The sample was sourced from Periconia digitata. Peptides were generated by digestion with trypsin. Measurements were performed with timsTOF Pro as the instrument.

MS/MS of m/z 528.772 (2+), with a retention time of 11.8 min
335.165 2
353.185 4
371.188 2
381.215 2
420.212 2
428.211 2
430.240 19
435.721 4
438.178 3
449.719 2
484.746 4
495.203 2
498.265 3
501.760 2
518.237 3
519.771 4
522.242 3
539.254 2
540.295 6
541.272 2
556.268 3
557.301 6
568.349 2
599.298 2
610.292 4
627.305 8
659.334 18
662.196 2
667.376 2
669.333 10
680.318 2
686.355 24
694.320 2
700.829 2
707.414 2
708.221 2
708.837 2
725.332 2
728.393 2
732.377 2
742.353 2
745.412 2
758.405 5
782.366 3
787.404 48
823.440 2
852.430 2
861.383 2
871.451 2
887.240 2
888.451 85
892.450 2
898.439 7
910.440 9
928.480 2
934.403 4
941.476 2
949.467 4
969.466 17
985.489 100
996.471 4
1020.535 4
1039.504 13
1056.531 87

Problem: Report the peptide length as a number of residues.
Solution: A total of 9 residues.

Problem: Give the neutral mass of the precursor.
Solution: 1055.529 Da, which is the difference m/z − 1.00728 multiplied by 2.

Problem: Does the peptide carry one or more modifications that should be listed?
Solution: No, nothing to report.

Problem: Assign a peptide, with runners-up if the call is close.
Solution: {"APTTQQPWK": "99%"}

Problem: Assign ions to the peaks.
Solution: 430.240: y3, 686.355: y5, 787.404: y6, 888.451: y7, 985.489: y8, 371.188: b4, 627.305: b6, 910.440: b8, 541.272: y4-NH3, 669.333: y5-NH3, 335.165: y5-NH3++, 435.721: y7-H2O++, 484.746: y8-NH3++, 353.185: b4-H2O, 519.771: precursor-H2O++, 428.211: int. PTTQ, 556.268: int. PTTQQ

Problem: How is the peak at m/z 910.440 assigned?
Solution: m/z 910.440 is identified as b8, representing the first 8 residues (APTTQQPW), charge 1+.

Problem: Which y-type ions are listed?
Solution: y3, y5, y6, y7 and y8.

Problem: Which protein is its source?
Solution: Uncharacterized protein (PDIGIT_LOCUS8244, A0A9W4XVX6), residues 2 to 10.